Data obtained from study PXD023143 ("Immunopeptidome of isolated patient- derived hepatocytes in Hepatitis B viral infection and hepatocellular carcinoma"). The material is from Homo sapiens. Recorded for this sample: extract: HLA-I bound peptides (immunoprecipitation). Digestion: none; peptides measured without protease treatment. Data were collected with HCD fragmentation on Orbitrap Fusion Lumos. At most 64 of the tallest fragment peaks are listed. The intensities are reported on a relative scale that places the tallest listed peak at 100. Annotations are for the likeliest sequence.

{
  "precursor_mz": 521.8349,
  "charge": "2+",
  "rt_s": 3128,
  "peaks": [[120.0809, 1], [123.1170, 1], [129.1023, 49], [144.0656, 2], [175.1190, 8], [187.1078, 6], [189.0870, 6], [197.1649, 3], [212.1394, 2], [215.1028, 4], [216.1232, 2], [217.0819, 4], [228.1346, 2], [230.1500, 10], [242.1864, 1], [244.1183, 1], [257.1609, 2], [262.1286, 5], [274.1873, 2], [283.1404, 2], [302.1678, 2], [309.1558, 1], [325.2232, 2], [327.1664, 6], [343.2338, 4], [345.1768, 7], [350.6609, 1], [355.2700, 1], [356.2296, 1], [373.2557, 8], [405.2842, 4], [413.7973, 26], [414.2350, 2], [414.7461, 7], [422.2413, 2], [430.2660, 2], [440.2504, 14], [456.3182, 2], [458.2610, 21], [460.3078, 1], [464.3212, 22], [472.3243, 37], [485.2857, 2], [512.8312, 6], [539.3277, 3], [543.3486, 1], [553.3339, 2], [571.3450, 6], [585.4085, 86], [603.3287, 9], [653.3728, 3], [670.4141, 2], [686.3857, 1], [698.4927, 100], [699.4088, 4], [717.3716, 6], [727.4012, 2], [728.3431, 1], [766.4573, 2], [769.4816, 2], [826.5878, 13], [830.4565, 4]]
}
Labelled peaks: 175.1190 y1 | 189.0870 a2 | 212.1394 int. TK-H2O | 217.0819 b2 | 230.1500 int. TK | 242.1864 int. KL | 257.1609 y2-NH3 | 274.1873 y2 | 325.2232 int. TKL-H2O | 327.1664 b3-H2O | 343.2338 int. TKL | 345.1768 b3 | 355.2700 int. KLI | 356.2296 y3-NH3 | 373.2557 y3 | 405.2842 y7-NH3++ | 413.7973 y7++ | 430.2660 a4 | 440.2504 b4-H2O | 456.3182 int. TKLI | 458.2610 b4 | 464.3212 y8++ | 472.3243 y4 | 512.8312 precursor-H2O++ | 543.3486 a5 | 553.3339 b5-H2O | 571.3450 b5 | 585.4085 y5 | 670.4141 b6 | 698.4927 y6 | 769.4816 b7 | 826.5878 y7
Proposed peptide: DTKLIVVVR
Posterior probability: 99%
Modified residues: none; Formula: C47H87N13O13; Precursor error: +0.6 ppm; Matched intensity: 76%; Backbone bonds with an ion: 8 of 8; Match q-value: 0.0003; Neutral mass: 1041.655 Da